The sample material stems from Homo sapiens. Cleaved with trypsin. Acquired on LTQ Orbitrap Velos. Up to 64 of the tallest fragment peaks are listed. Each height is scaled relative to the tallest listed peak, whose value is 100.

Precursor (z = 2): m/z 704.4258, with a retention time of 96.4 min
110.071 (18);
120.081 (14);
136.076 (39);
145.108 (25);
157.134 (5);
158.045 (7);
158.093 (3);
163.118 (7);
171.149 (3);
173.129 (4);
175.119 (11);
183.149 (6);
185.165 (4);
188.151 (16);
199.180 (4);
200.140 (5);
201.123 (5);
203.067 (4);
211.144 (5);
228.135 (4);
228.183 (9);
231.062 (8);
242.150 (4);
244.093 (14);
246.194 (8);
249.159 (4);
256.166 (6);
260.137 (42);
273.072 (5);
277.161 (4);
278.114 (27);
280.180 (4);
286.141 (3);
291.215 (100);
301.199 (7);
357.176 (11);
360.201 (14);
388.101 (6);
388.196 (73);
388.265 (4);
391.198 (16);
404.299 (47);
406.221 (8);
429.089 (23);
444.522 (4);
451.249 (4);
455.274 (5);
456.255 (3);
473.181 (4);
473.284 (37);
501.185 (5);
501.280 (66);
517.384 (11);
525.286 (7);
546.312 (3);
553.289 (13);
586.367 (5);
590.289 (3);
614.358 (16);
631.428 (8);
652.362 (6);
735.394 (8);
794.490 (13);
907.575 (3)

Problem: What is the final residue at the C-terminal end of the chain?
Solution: K = lysine.

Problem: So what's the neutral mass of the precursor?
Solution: 1406.837 Da, from (m/z − 1.00728) × 2.

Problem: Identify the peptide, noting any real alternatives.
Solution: [+144.1021]-DQLIYNLLK[+144.1021]
Est. probability: 99%
Could also be: none

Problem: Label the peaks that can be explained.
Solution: Y immonium 136.076 | intact tag 145.108 | internal NL-CO 200.140 | internal NL 228.135 | internal QL 242.150 | b1 260.137 | internal YN 278.114 | y1 291.215 | a2 360.201 | b2 388.196 | internal IYN 391.198 | y2 404.299 | a3 473.284 | b3 501.280 | y3 517.384 | a4 586.367 | b4 614.358 | y4 631.428 | y5 794.490 | y6 907.575